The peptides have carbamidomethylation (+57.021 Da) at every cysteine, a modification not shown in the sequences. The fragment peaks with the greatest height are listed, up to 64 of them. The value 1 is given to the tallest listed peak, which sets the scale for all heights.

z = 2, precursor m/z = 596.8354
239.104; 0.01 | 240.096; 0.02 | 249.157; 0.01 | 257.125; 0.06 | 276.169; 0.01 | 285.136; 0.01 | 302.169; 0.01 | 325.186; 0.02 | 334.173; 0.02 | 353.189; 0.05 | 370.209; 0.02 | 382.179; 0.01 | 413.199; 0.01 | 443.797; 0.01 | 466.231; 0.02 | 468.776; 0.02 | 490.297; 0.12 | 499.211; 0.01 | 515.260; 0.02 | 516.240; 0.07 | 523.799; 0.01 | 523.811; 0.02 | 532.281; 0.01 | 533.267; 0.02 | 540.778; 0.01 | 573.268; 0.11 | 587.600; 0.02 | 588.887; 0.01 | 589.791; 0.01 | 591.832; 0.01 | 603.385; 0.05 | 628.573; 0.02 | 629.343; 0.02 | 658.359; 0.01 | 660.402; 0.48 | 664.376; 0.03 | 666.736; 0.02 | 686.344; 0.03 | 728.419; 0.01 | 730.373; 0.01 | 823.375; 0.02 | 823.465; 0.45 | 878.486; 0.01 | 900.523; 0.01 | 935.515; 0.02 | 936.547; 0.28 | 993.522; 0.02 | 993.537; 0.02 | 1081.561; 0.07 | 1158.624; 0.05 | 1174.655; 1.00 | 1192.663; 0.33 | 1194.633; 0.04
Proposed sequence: QQLYGIK[+86.0368]TR
Assignment confidence: strong
PTMs: hydroxyisobutyrylation on K7 | Monoisotopic mass: 1191.6612 Da | Intensity explained: 56% | From protein: Mitochondrial nicotinamide adenine dinucleotide transporter SLC25A51 (Slc25a51, Q5HZI9) | Position in protein: 58-66
Ion assignments: 240.096 b2-NH3 | 257.125 b2 | 276.169 y2 | 334.173 LYG internal | 370.209 b3 | 468.776 y7^2 | 490.297 y3 | 515.260 b4-H2O | 516.240 b4-NH3 | 523.799 y8-H2O^2 | 533.267 b4 | 573.268 b5-NH3 | 603.385 y4 | 660.402 y5 | 686.344 b6-NH3 | 823.465 y6 | 936.547 y7 | 1192.663 p

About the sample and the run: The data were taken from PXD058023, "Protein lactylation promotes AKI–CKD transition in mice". Sample: Mus musculus. Enzyme used for proteolysis: trypsin. Acquisition was done on timsTOF Pro. Peaks come from MaxQuant's processed lists, in which most multiply charged fragments are given as 1+.